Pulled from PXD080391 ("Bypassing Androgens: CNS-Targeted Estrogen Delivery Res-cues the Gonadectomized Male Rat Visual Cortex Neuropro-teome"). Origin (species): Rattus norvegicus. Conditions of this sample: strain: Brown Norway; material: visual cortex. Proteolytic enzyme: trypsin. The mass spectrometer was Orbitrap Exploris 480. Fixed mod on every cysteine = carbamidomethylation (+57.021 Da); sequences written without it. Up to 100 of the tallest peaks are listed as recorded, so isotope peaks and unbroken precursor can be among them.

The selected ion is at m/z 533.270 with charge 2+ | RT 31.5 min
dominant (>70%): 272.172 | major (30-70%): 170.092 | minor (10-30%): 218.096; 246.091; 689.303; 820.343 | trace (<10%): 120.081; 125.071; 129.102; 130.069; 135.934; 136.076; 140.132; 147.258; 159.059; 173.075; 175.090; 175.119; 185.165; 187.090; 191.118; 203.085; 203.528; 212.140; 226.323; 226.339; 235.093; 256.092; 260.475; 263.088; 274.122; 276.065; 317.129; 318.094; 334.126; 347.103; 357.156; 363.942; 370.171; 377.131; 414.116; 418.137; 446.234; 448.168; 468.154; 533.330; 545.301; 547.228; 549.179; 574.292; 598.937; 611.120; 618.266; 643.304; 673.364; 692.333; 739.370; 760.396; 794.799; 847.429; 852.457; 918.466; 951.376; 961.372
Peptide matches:
1. FASSVQGDVR (fairly confident, 90%)
Mods: none; Chemical formula: C45H72N14O16; Share of listed intensity explained: 11%; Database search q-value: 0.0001; Protein: Ketimine reductase mu-crystallin (Crym, Q9QYU4); Organism: Rattus norvegicus; Observed mass: 1064.525 Da
Assignments:
175.12 → y1
120.08 → immonium F
847.43 → y8
191.12 → a2
574.29 → y5
918.47 → y9
760.40 → y7
446.23 → y4
673.36 → y6
Probably co-isolated: NMMAACDPR [z=2] - b2 246.09, y2 272.17, b3 377.13, b4 448.17, y4 547.23, y5 618.27, y6 689.30, y7 820.34